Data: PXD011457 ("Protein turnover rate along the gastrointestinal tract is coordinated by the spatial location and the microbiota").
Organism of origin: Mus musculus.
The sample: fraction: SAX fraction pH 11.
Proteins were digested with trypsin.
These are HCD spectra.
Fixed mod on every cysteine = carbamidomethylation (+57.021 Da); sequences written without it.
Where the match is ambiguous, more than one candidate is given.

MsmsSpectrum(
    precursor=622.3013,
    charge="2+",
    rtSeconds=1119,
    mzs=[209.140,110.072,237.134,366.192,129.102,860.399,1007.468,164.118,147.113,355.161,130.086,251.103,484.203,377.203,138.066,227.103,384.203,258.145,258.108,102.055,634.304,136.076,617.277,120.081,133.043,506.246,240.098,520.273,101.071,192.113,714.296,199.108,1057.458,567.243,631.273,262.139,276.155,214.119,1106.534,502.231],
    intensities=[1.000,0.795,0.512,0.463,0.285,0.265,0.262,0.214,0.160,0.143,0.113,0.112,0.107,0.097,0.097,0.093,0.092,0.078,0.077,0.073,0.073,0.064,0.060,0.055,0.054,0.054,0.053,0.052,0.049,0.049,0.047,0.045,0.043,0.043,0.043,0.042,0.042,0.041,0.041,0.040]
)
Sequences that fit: {"HVFPEQETEK": "99%"}
PTMs: none
Molecular formula: C55H82N14O19
Precursor mass error: -0.0 ppm
Matched intensity: 86%
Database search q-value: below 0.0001
Protein: Proline-rich acidic protein 1 (Prap1, Q80XD8)
Location: 34-43
Interpreted peaks: 101.071 -> immonium Q, 102.055 -> immonium E, 110.072 -> immonium H, 120.081 -> immonium F, 129.102 -> y1-H2O, 130.086 -> y1-NH3, 147.113 -> y1, 199.108 -> int PE-CO, 209.140 -> a2, 227.103 -> int PE, 237.134 -> b2, 240.098 -> int EQ-H2O, 258.108 -> int EQ, 258.145 -> y2-H2O, 276.155 -> y2, 355.161 -> int PEQ, 366.192 -> b3-H2O, 377.203 -> y3, 384.203 -> b3, 484.203 -> int PEQE, 502.231 -> int FPEQ, 506.246 -> y4, 617.277 -> y5-NH3, 634.304 -> y5, 714.296 -> int PEQETE, 860.399 -> y7, 1007.468 -> y8, 1106.534 -> y9